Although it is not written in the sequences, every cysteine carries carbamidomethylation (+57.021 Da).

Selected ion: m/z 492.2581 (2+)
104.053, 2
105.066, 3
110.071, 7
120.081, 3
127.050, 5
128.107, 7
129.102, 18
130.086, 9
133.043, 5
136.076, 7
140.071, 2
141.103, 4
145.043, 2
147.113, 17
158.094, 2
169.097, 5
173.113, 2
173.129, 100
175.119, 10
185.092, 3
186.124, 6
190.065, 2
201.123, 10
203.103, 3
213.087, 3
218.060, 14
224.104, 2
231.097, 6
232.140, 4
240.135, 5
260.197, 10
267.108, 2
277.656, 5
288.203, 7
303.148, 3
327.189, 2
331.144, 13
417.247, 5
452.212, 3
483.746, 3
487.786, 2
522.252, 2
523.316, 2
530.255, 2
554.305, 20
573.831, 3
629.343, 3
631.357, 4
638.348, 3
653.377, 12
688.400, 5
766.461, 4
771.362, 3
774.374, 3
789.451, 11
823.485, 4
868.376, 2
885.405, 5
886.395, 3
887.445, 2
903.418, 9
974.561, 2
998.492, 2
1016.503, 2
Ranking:
1. CGLVHELR: 99%
Modified residues: only the fixed ones
Calculated mass: 982.5018 Da
Explained intensity: 28%
Cleavages seen: 7 of 7
Taxon: Bombyx mori
Labelled peaks:
* 110.071 = imm. H
* 133.043 = a1
* 158.094 = y1-NH3
* 175.119 = y1
* 190.065 = a2
* 218.060 = b2
* 277.656 = y4 2+
* 288.203 = y2
* 303.148 = a3
* 327.189 = y5 2+
* 331.144 = b3
* 417.247 = y3
* 483.746 = precursor-NH3 2+
* 554.305 = y4
* 653.377 = y5
* 766.461 = y6
* 823.485 = y7

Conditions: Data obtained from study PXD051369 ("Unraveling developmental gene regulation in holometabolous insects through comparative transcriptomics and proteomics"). The sample was prepared from Bombyx mori. Recorded for this sample: material: whole animal; time: egg, freshly laid (white); stage: egg. Digested with trypsin. Tandem mass spectra were obtained on Orbitrap Exploris 480 by means of HCD fragmentation.